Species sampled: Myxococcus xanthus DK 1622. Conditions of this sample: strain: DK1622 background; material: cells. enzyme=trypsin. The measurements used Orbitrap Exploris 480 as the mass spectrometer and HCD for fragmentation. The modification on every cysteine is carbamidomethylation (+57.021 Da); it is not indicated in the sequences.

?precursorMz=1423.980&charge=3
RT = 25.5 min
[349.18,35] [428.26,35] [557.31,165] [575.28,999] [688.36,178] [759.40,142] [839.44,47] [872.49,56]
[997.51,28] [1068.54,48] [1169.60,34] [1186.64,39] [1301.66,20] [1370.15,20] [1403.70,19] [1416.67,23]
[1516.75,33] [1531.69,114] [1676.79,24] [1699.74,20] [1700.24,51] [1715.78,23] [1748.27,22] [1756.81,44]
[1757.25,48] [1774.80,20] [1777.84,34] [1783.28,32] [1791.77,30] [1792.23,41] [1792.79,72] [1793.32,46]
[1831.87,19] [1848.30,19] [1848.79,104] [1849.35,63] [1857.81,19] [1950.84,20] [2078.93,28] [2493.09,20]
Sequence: RSLAEPGQGTATSCDPSSFESQQATCNTDSNLLAIPESSR
Est. probability: 99%
PTMs: only the fixed ones
Chemical formula: C172H277N53O70S2
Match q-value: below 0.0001
Taxon: Myxococcus xanthus
Stretches of unproven order: R1-A4, P6-Q8, G9-T10, S13-C14, P16-S17, S18-E20, S21-A24, N27-T28, S30-L32, P36-E37, S38-R40
Peak assignments:
349.18 → y3+
428.26 → b4+
557.31 → b5+
575.28 → y5+
688.36 → y6+
759.40 → y7+
839.44 → b8+
872.49 → y8+
997.51 → b10+
1068.54 → b11+
1169.60 → b12+
1186.64 → y11+
1301.66 → y12+
1370.15 → y25++
1416.67 → b14+
1516.75 → y14+
1531.69 → b15+
1676.79 → y15+
1699.74 → b32++
1700.24 → b32++ isotope
1715.78 → b17+
1777.84 → y16+
1783.28 → b34-NH3++
1791.77 → b34++
1831.87 → y17-NH3+
1848.30 → b35++
1848.79 → y35-NH3++
2078.93 → b20+
2493.09 → b24+